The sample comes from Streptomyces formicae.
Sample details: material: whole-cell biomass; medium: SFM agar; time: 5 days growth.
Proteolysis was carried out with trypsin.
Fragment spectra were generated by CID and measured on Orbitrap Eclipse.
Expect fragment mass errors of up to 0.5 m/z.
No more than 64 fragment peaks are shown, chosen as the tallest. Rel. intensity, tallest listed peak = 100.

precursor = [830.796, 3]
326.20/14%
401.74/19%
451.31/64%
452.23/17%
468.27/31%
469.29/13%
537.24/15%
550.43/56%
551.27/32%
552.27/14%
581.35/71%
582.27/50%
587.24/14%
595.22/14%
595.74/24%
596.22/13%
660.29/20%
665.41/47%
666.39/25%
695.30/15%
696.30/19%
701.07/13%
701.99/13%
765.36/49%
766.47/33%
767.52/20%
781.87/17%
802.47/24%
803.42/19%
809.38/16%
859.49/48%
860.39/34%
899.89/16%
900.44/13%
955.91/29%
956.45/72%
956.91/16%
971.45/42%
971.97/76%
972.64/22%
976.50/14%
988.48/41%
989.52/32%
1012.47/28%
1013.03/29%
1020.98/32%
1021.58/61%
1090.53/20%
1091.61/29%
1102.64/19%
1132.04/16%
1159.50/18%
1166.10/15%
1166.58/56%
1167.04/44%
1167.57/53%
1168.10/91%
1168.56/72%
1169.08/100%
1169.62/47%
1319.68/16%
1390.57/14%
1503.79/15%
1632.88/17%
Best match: [TMTpro]-YLPSPLDVEAIEGHDVK[TMTpro]
P(correct): 95%
Theoretical neutral mass: 2489.3663 Da; Explained intensity: 38%; Protein's organism: Streptomyces formicae
Peak assignments:
ion	m/z
y1	451.31
y2	550.43
y3	665.41
y4	802.47
y4^2	401.74
y5	859.49
y6	988.48
y8^2	587.24
y10^2	701.07
y15^2	955.91
b1	468.27
b2	581.35
b4	765.36
b7	1090.53
b8^2	595.74
b10^2	695.30
b16^2	1020.98
b9^2 or b3-H2O	660.29
b15^2 or y6-NH3	971.45
y1 iso1	452.23
b1 iso1	469.29
y3 iso1	666.39
y5 iso1	860.39
y6 iso1	989.52